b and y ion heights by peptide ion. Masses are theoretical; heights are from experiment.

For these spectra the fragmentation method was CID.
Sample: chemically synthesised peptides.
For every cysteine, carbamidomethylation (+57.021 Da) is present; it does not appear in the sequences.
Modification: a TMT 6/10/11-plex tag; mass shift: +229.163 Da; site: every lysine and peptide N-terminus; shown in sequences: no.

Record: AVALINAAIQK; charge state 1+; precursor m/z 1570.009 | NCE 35
<peaks>
• 471.313  15 [b_3]
• 504.334  14 [y_2]
• 584.397  38 [b_4]
• 617.418  17 [y_3]
• 688.456  19 [y_4]
• 697.481  39 [b_5]
• 759.493  15 [y_5]
• 811.524  41 [b_6]
• 873.536  37 [y_6]
• 882.561  60 [b_7]
• 953.598  100 [b_8]
• 986.620  17 [y_7]
• 1066.682  64 [b_9]
• 1099.704  16 [y_8]
• 1170.741  24 [y_9]
• 1194.741  40 [b_10]
• 1269.809  19 [y_10]
</peaks>

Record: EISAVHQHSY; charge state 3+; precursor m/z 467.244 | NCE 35
<peaks>
• 182.081  22 [y_1]
• 269.113  42 [y_2]
• 336.148  37 [y_5^2]
• 359.213  9 [b_1]
• 385.683  12 [y_6^2]
• 421.201  8 [y_7^2]
• 433.750  45 [b_6^2]
• 472.297  8 [b_2]
• 497.780  58 [b_7^2]
• 521.259  6 [y_9^2]
• 534.231  12 [y_4]
• 559.329  12 [b_3]
• 566.309  100 [b_8^2]
• 609.825  64 [b_9^2]
• 630.366  75 [b_4]
• 671.290  33 [y_5]
• 729.434  64 [b_5]
• 770.358  3 [y_6]
• 866.493  6 [b_6]
• 994.552  8 [b_7]
</peaks>

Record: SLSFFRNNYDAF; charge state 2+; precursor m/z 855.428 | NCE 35
<peaks>
• 317.202  2 [b_1]
• 430.286  3 [b_2]
• 484.282  2 [b_6^2]
• 517.318  3 [b_3]
• 541.303  2 [b_7^2]
• 598.325  5 [b_8^2]
• 664.387  4 [b_4]
• 679.856  4 [b_9^2]
• 737.370  100 [b_10^2]
• 772.888  22 [b_11^2]
• 811.455  6 [b_5]
• 899.401  1 [y_7]
• 967.556  2 [b_6]
• 1046.469  2 [y_8]
• 1193.537  2 [y_9]
• 1280.569  4 [y_10]
• 1393.654  3 [y_11]
</peaks>

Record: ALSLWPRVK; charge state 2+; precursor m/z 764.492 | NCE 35
<peaks>
• 301.207  36 [b_1]
• 376.276  100 [y_1]
• 414.291  33 [b_2]
• 457.792  5 [y_5^2]
• 475.344  13 [y_2]
• 501.323  54 [b_3]
• 514.334  5 [y_6^2]
• 527.324  18 [b_7^2]
• 557.850  3 [y_7^2]
• 576.858  3 [b_8^2]
• 614.407  56 [b_4]
• 631.445  8 [y_3]
• 728.498  77 [y_4]
• 800.487  90 [b_5]
• 897.540  15 [b_6]
• 914.577  49 [y_5]
• 1027.661  21 [y_6]
• 1053.641  8 [b_7]
• 1114.693  44 [y_7]
• 1152.709  54 [b_8]
• 1227.777  33 [y_8]
</peaks>

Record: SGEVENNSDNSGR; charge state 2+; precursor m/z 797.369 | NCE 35
<peaks>
• 317.202  2 [b_1]
• 319.172  4 [y_3]
• 374.224  5 [b_2]
• 433.215  58 [y_4]
• 503.266  33 [b_3]
• 548.242  7 [y_5]
• 602.335  25 [b_4]
• 635.274  11 [y_6]
• 731.377  54 [b_5]
• 749.317  14 [y_7]
• 845.420  16 [b_6]
• 863.360  38 [y_8]
• 959.463  13 [b_7]
• 992.403  22 [y_9]
• 1046.495  8 [b_8]
• 1091.471  35 [y_10]
• 1161.522  100 [b_9]
• 1220.514  4 [y_11]
• 1275.565  9 [b_10]
• 1277.535  19 [y_12]
• 1362.597  3 [b_11]
• 1419.619  18 [b_12]
</peaks>

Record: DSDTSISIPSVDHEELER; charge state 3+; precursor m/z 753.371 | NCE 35
<peaks>
• 345.197  3 [b_1]
• 406.698  5 [y_6^2]
• 417.246  2 [y_3]
• 432.229  3 [b_2]
• 464.212  2 [y_7^2]
• 513.746  2 [y_8^2]
• 546.288  4 [y_4]
• 547.256  11 [b_3]
• 557.262  5 [y_9^2]
• 605.789  100 [y_10^2]
• 648.304  10 [b_4]
• 662.331  8 [y_11^2]
• 675.331  6 [y_5]
• 705.847  7 [y_12^2]
• 735.336  30 [b_5]
• 792.391  2 [b_13^2]
• 805.905  2 [y_14^2]
• 812.390  15 [y_6]
• 848.420  12 [b_6]
• 856.912  6 [b_14^2]
• 921.434  7 [b_15^2]
• 927.417  12 [y_7]
• 935.452  19 [b_7]
• 957.458  2 [y_17^2]
• 977.976  2 [b_16^2]
• 1026.485  4 [y_8]
• 1042.497  8 [b_17^2]
• 1048.536  21 [b_8]
• 1113.517  5 [y_9]
• 1145.589  2 [b_9]
• 1210.570  66 [y_10]
• 1323.654  1 [y_11]
• 1331.689  3 [b_11]
• 1410.686  2 [y_12]
</peaks>